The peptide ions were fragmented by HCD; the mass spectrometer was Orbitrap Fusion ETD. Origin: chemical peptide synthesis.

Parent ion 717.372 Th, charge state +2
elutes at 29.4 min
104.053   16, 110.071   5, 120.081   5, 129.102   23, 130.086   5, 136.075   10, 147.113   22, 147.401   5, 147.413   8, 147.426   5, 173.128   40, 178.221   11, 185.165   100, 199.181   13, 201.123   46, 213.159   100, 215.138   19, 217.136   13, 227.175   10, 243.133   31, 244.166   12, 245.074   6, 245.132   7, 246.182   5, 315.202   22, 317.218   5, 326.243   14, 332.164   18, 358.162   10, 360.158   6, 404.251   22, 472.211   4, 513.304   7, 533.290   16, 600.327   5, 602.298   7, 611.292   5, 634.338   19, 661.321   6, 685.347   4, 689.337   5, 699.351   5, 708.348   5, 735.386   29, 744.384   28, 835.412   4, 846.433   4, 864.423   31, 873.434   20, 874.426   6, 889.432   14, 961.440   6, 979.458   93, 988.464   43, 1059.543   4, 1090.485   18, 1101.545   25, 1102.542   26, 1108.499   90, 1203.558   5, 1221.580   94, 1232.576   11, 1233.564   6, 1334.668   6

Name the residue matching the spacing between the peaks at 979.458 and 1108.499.
Measured gap 129.041 versus residue mass 129.043: a match to glutamate (E).

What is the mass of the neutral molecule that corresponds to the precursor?
Computed: 1432.729 Da. Method: (m/z − 1.00728) × 2.

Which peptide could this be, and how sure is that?
VLLEDETTESAVK
Chance of being right: 0.99

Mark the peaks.
* 147.113 = y1+
* 246.182 = y2+
* 317.218 = y3+
* 404.251 = y4+
* 533.290 = y5+
* 634.338 = y6+
* 735.386 = y7+
* 864.423 = y8+
* 979.458 = y9+
* 1108.499 = y10+
* 1221.580 = y11+
* 611.292 = y11++
* 1334.668 = y12+
* 213.159 = b2+
* 326.243 = b3+
* 699.351 = b6+
* 129.102 = y1-H2O+
* 130.086 = y1-NH3+
* 961.440 = y9-H2O+
* 1090.485 = y10-H2O+
* 1203.558 = y11-H2O+
* 185.165 = a2+
* 199.181 = int. LL-CO
* 215.138 = int. LE-CO
* 227.175 = int. LL
* 243.133 = int. LE
* 245.074 = int. ED
* 358.162 = int. LED

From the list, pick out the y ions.
y1, y2, y3, y4, y5, y6, y7, y8, y9, y10, y11 and y12.